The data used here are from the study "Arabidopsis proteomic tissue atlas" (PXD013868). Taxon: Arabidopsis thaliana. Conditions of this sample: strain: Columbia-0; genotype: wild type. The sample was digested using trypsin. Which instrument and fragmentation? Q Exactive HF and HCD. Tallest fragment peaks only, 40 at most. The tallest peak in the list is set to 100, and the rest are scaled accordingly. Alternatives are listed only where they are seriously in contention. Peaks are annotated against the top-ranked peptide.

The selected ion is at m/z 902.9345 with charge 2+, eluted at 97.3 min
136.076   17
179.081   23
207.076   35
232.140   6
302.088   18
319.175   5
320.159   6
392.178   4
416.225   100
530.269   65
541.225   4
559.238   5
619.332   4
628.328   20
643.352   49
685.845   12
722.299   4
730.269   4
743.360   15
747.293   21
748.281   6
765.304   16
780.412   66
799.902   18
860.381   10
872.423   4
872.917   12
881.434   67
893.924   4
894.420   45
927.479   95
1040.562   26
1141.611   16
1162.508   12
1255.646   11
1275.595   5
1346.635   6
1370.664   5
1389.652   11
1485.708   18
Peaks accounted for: y2 +GR 232.140, y3 +S 319.175, y4 +P 416.225, y5 +N 530.269, y6 +L 643.352, y7 +H 780.412, y8 +F 927.479, y9 +I 1040.562, y10 +T 1141.611, y11 +N 1255.646, y11^2 628.328, y12 +D 1370.664, y12^2 685.845, y13 +D 1485.708, y13^2 743.360, y14^2 +L 799.902, b1 +(carb)-Y 207.076, b2 +L 320.159, b6 765.304, b9 +IFH 1162.508, b10 +L 1275.595, b11 +N 1389.652, y11-H2O^2 619.332, b6-H2O 747.293, b6-NH3 748.281, b7-H2O 860.381, a1 179.081, p-H2O^2 893.924, p-NH3^2 894.420, imm. Y 136.076
Proposed sequence: (carb)-YLDDNTIFHLNPSGR
Est. probability: 0.80
Neutral mass: 1803.854 Da